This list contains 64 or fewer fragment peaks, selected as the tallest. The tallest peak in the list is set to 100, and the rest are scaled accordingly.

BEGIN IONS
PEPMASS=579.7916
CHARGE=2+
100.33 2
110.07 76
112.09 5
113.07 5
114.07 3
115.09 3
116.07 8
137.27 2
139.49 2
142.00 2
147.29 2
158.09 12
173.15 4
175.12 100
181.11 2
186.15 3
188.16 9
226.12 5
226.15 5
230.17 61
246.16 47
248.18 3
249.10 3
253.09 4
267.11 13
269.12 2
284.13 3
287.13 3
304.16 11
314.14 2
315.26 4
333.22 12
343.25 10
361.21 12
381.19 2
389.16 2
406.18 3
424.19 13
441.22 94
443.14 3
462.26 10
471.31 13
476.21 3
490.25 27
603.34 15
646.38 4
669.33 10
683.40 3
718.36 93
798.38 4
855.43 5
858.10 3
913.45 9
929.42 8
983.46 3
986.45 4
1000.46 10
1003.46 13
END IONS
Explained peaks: 110.07 immonium H | 112.09 immonium R-NH3 | 158.09 y1-NH3+ | 175.12 y1+ | 230.17 cleaved tag | 249.10 int(HE-H2O) | 253.09 int(DH) | 267.11 int(HE) | 287.13 y2-NH3+ | 304.16 y2+ | 333.22 a1+ | 361.21 b1+ | 424.19 y3-NH3+ | 441.22 y3+ | 462.26 a2+ | 490.25 b2+ | 603.34 b3+ | 669.33 y5+ | 718.36 b4+ | 798.38 y6+ | 855.43 b5+
Call: [TMT6plex]-MELDHER - confident
PTMs: a TMT 6/10/11-plex tag on the N-terminus
Monoisotopic mass: 1157.5702 Da
Explained intensity: 73%
Cleavage: one end was not made by the enzyme

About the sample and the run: Biological source: Homo sapiens. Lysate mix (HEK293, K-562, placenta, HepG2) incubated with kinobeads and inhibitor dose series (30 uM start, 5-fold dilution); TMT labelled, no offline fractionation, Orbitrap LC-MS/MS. The sample: material: lysate mix of HEK293, K-562, HepG2 cells and placenta; method: kinobeads pull-down, TMT labelled. Cleaved with trypsin.